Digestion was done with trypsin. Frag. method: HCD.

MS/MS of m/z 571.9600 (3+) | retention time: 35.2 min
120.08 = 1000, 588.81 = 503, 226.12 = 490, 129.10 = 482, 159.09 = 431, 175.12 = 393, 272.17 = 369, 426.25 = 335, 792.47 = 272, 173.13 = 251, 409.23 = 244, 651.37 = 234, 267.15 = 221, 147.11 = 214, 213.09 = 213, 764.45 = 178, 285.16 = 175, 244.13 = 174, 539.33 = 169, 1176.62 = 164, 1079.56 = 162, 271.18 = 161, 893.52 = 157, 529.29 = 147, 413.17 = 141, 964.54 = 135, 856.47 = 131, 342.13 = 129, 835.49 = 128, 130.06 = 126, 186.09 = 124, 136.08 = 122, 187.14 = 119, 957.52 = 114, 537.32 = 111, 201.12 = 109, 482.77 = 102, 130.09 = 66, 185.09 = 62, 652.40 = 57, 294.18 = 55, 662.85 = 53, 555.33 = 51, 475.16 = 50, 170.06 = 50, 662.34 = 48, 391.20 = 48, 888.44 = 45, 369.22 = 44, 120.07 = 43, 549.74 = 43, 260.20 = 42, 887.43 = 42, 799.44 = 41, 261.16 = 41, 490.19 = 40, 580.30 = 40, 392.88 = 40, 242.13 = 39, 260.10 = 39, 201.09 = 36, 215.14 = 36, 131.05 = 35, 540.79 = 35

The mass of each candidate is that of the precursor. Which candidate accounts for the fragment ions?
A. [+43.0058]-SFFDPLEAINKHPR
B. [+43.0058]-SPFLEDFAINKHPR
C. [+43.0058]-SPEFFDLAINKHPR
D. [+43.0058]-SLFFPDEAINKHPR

Chosen: D ([+43.0058]-SLFFPDEAINKHPR). Series b and y, matched ions: 10 for A, 8 for B, 8 for C and 16 for D.

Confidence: near certain, 99%
Peak assignments: 120.08 -> immonium F, 131.05 -> b1, 175.12 -> y1, 185.09 -> int(PD-CO), 201.09 -> int(EA), 213.09 -> int(PD), 226.12 -> b2-H2O, 244.13 -> b2, 261.16 -> int(LF), 272.17 -> y2, 342.13 -> int(PDE), 391.20 -> b3, 409.23 -> y3, 413.17 -> int(PDEA), 482.77 -> y8²⁺, 537.32 -> y4, 580.30 -> y10-NH3²⁺, 588.81 -> y10²⁺, 651.37 -> y5, 662.34 -> y11²⁺, 662.85 -> y11²⁺ iso1, 764.45 -> y6, 835.49 -> y7, 964.54 -> y8, 1079.56 -> y9, 1176.62 -> y10